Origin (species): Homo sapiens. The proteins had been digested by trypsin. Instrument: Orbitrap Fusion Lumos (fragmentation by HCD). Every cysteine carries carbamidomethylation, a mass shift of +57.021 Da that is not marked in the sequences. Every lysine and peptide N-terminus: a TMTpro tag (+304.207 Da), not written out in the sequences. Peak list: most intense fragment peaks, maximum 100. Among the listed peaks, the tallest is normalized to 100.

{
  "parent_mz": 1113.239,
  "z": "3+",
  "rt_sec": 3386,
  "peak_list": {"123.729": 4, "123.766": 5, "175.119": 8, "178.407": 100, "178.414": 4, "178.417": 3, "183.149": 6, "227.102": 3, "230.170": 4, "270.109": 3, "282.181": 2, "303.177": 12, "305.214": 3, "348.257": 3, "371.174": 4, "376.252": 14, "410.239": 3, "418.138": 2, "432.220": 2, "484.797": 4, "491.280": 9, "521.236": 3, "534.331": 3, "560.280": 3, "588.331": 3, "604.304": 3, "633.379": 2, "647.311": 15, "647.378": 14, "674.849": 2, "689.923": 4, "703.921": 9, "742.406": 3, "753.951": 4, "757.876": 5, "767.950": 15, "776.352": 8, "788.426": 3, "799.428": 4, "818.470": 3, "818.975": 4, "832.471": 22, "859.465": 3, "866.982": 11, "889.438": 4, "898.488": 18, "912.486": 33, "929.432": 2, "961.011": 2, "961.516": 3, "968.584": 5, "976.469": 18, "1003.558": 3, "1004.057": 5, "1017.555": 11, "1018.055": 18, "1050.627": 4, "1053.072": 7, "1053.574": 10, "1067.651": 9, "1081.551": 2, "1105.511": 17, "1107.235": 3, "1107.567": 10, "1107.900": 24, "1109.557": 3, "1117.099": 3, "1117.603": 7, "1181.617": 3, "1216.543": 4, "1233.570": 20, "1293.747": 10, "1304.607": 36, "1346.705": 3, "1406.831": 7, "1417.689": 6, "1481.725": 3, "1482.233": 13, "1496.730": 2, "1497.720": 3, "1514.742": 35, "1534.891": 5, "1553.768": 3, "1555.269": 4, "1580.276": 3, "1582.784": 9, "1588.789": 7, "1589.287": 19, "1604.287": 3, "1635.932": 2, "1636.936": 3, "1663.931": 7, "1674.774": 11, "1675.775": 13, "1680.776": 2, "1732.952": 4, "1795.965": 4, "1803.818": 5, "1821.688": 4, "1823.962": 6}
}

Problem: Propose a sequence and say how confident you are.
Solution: APLRPEVPEIQECPIAQESLESQEQR
Estimated probability: 0.99

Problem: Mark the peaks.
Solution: y1 (175.119); y2 (303.177); y3 (432.220); y4 (560.280); y5 (647.311); y6 (776.352); y7 (889.438); y8 (976.469); y9 (1105.511); y10 (1233.570); y11 (1304.607); y12 (1417.689); y13 (1514.742); y13^2 (757.876); y14 (1674.774); y15 (1803.818); y25^2 (1481.725); b1 (376.252); b6 (968.584); b6^2 (484.797); b7 (1067.651); b7^2 (534.331); b9 (1293.747); b9^2 (647.378); b10 (1406.831); b10^2 (703.921); b11 (1534.891); b11^2 (767.950); b12 (1663.931); b12^2 (832.471); b13 (1823.962); b13^2 (912.486); b14^2 (961.011); b15^2 (1017.555); b16^2 (1053.072); b17^2 (1117.099); b18^2 (1181.617); y10-NH3 (1216.543); y13-H2O (1496.730); y13-NH3 (1497.720); b7-NH3 (1050.627); a1 (348.257); a12 (1635.932); a13 (1795.965); precursor-H2O^3 (1107.235); precursor-NH3^3 (1107.567); internal PE (227.102); internal PIA (282.181); internal CPI (371.174); internal PIAQ (410.239); internal QEC (418.138); tag ion (305.214); b14^2 M+1 (961.516); b15^2 M+1 (1018.055); b16^2 M+1 (1053.574); precursor-NH3^3 M+1 (1107.900); a12 M+1 (1636.936); y14 M+1 (1675.775)

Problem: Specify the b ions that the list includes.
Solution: b1, b6, b7, b9, b10, b11, b12, b13, b14, b15, b16, b17 and b18.

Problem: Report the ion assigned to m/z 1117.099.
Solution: m/z 1117.099 = b17^2; the first 17 residues (APLRPEVPEIQECPIAQ), charge 2+.

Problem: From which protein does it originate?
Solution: Gem-associated protein 7 (GEMIN7, Q9H840), residues 32 to 57.